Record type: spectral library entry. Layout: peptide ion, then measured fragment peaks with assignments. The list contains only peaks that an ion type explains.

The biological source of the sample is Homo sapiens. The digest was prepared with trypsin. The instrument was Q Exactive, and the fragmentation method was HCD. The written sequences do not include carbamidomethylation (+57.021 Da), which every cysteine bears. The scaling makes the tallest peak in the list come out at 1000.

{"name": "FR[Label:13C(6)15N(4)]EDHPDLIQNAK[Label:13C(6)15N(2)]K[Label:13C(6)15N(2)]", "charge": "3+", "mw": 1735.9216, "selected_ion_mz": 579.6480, "data": [[101.071, 76, "imm(Q)"], [110.072, 215, "imm(H)"], [120.081, 85, "imm(F)"], [137.116, 1000, "y1-H2O"], [155.127, 227, "y1"], [185.092, 102, "int(PD-CO)"], [213.087, 319, "int(PD)"], [243.109, 69, "int(QN)"], [291.236, 83, "y2"], [297.157, 68, "b2-NH3"], [326.171, 189, "int(PDL)"], [348.159, 98, "b5^2"], [445.192, 66, "b7-H2O^2"], [454.199, 665, "b7^2"], [476.315, 70, "y4"], [510.741, 258, "b8^2"], [521.815, 71, "y9^2"], [558.255, 637, "b4"], [567.288, 75, "b9^2"], [567.784, 76, "b9^2 13C"], [587.347, 67, "y5-NH3"], [604.375, 87, "y5"], [631.312, 69, "b10^2"], [667.315, 118, "a5"], [695.313, 469, "b5"], [717.458, 135, "y6"], [830.538, 83, "y7"]]}
Confidence: very high

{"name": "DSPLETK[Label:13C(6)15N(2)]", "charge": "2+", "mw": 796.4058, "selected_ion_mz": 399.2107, "data": [[137.116, 422, "y1-H2O"], [155.126, 317, "y1"], [175.071, 1000, "a2"], [183.149, 449, "int(PL-CO)"], [203.066, 199, "b2"], [211.143, 378, "int(PL)"], [238.165, 79, "y2-H2O"], [243.133, 91, "int(LE)"], [256.174, 540, "y2"], [282.107, 43, "b3-H2O"], [298.179, 508, "y5^2"], [340.185, 286, "int(PLE)"], [367.205, 386, "y3-H2O"], [385.216, 227, "y3"], [441.231, 59, "int(PLET)"], [480.287, 35, "y4-H2O"], [498.299, 507, "y4"], [577.340, 37, "y5-H2O"], [595.352, 461, "y5"]]}
Confidence: very high